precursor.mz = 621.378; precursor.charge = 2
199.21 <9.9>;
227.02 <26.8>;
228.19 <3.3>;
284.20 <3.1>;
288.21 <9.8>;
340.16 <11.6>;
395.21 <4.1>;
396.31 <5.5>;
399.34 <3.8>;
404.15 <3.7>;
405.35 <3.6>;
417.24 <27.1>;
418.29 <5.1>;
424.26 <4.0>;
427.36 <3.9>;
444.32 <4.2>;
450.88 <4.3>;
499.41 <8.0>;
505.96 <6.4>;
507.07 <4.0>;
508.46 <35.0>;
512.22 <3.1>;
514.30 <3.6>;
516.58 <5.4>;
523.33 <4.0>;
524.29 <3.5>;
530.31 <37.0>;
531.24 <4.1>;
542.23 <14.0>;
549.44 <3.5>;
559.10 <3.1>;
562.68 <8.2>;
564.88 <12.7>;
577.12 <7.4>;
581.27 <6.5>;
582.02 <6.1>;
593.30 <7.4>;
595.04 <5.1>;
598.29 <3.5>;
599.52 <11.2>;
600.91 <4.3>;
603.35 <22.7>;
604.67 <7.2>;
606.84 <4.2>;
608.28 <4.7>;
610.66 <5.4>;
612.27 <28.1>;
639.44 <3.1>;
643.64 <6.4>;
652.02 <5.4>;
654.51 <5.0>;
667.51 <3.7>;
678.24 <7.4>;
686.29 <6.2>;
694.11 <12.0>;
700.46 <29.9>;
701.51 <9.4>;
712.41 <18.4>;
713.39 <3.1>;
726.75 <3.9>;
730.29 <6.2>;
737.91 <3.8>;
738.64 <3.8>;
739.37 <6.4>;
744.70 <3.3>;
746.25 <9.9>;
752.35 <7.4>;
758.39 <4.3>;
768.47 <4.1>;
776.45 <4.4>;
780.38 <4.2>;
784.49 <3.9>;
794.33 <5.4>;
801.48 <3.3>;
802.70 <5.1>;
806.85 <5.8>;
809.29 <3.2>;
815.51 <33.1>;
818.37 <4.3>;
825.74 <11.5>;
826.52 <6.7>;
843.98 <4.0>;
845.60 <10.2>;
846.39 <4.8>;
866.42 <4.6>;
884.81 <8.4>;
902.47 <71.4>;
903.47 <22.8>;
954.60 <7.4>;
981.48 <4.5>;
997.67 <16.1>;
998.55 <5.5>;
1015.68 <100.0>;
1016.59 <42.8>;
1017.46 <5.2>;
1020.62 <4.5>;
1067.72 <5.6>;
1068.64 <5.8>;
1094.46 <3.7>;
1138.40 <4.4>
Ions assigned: 288.21 y2 +LR | 417.24 y3 +E | 530.31 y4 +I | 700.46 y6 +GL | 815.51 y7 +D | 902.47 y8 +S | 1015.68 y9 +L | 508.46 y9 2+ | 564.88 y10 2+ +L | 340.16 b3 +ILL | 427.36 b4 +S | 542.23 b5 +D | 712.41 b7 +GL | 954.60 b9 +IE | 1067.72 b10 +L | 499.41 y9-H2O 2+ | 581.27 b6-H2O | 199.21 a2 | 612.27 parent-H2O 2+ | 418.29 y3 13C | 531.24 y4 13C | 701.51 y6 13C | 713.39 b7 13C | 903.47 y8 13C | 1016.59 y9 13C
Top candidate: ILLSDGLIELR
ID confidence: high, 99%
Elemental formula: C56H100N14O17
Monoisotopic mass: 1240.7391 Da
Explained intensity: 56%
Observed mass: 1240.741 Da

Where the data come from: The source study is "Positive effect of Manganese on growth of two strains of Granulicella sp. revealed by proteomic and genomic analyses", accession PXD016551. Sampled organism(s): Granulicella sp. The study tests how manganese, the trace element that best enhanced growth, changes the cytosolic proteome of two Acidobacteria strains (Granulicella sp. 5B5 and WH15) isolated from decaying wood. Cultures grown in PSYL5 medium with MnCl2 or without trace elements were harvested at day 4 in triplicate, and protein lanes were cut into gel slices for LC-MS/MS. The sample: strain: WH15; genome: CP042596; material: cells (cytosolic protein extract); time: day 4 of growth; medium: PSYL5 medium. Enzyme used for proteolysis: trypsin. MS/MS on LTQ Orbitrap Velos, fragmentation by CID. Expect fragment mass errors of up to 0.5 m/z.